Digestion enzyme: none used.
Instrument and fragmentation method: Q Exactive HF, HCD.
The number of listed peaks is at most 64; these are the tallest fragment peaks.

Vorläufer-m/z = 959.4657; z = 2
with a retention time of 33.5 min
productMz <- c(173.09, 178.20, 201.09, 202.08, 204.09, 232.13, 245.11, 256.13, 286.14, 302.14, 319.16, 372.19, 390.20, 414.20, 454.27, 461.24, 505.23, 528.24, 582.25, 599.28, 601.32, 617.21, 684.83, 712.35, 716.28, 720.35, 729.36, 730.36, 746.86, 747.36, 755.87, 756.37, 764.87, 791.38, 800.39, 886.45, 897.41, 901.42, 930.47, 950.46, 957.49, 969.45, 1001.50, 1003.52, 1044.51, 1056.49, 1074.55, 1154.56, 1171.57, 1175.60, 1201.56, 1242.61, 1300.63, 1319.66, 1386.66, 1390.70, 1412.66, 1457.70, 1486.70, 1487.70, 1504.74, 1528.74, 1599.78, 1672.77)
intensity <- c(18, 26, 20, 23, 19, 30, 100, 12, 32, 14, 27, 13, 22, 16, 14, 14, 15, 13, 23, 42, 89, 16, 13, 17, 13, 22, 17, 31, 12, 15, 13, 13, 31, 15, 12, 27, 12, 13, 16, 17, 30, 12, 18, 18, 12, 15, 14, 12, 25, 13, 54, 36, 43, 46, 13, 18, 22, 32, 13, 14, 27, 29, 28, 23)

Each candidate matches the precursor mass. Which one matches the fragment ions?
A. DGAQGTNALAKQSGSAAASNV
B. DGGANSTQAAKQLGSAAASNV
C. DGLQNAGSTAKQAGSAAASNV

C, peptide DGLQNAGSTAKQAGSAAASNV. b and y ion matches: 12 for A, 12 for B and 24 for C.

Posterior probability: 0.99
Ions assigned: 173.09 is int. TA; 202.08 is int. SN; 232.13 is y2; 286.14 is b3; 302.14 is y3-17; 319.16 is y3; 372.19 is y4-18; 390.20 is y4; 414.20 is b4; 461.24 is y5; 528.24 is b5; 582.25 is b6-17; 599.28 is b6; 684.83 is b15-18^2; 720.35 is b16-18^2; 729.36 is b16^2; 747.36 is y9; 755.87 is b17-18^2; 756.37 is b17-17^2; 764.87 is b17^2; 791.38 is b18-18^2; 800.39 is b18^2; 897.41 is b10-18; 950.46 is precursor-18^2; 1003.52 is y11; 1074.55 is y12; 1154.56 is b12-17; 1171.57 is b12; 1175.60 is y13; 1242.61 is b13; 1319.66 is y15; 1386.66 is b15; 1390.70 is y16; 1457.70 is b16; 1487.70 is y17-17; 1504.74 is y17; 1528.74 is b17; 1599.78 is b18